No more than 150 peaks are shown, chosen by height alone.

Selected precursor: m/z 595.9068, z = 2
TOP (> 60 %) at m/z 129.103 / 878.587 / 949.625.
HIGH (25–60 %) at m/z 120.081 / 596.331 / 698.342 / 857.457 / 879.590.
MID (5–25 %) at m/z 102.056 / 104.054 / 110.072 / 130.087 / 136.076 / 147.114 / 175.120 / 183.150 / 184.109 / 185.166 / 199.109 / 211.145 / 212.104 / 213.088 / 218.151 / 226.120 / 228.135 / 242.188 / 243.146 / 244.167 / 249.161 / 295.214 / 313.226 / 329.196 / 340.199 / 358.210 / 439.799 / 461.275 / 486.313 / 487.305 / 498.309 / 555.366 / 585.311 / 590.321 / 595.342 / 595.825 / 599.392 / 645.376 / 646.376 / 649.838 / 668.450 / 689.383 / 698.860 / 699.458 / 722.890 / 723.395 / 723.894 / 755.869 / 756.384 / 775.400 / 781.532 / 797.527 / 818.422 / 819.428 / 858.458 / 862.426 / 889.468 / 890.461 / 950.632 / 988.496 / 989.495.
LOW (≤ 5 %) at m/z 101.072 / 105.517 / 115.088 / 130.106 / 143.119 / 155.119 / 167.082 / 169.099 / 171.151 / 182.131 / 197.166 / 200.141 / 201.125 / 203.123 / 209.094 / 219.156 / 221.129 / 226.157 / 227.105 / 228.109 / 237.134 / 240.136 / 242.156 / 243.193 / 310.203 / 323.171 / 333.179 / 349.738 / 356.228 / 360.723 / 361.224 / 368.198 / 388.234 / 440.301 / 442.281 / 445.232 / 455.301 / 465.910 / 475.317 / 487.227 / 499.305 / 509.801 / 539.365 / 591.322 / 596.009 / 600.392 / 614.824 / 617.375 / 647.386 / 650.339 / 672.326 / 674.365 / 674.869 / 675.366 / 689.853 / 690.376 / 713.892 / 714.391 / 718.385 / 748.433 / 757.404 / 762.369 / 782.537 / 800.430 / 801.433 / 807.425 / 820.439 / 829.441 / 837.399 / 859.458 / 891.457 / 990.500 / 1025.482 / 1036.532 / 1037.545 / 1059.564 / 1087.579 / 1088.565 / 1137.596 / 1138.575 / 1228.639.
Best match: LKAPIILIGPR
Reliability: near certain, 99%
Alternatives: -
Modified residues: none
Error: +6.7 ppm
Matched intensity: 26%
Backbone bonds with an ion: 9 of 10
From protein: Cell wall binding repeat 2 (DEACI_0222, A0A8S0XA93)
Protein positions: 80-90
Residues the ladder does not order: G9-P10
Peak assignments:
| m/z | ion |
|---|---|
| 175.12 | y1 |
| 329.20 | y3 |
| 442.28 | y4 |
| 555.37 | y5 |
| 668.45 | y6 |
| 781.53 | y7 |
| 878.59 | y8 |
| 439.80 | y8^2+ |
| 949.63 | y9 |
| 475.32 | y9^2+ |
| 539.37 | y10^2+ |
| 242.19 | b2 |
| 313.23 | b3 |
| 295.21 | b3-18 |
| 243.19 | b2 isotope |
| 440.30 | y8^2+ isotope |
| 782.54 | y7 isotope |
| 879.59 | y8 isotope |
| 950.63 | y9 isotope |

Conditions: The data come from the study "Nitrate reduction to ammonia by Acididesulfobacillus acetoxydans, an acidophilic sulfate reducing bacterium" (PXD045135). Biological source: Acididesulfobacillus acetoxydans. Sample conditions: strain: DSM 29876; material: cells; medium: anoxic basal medium with glycerol and yeast extract; time: mid-exponential phase; treatment: nitrate as electron acceptor (20 mM nitrate). Digest: trypsin. MS instrument: Orbitrap Exploris 480 | fragmentation: HCD.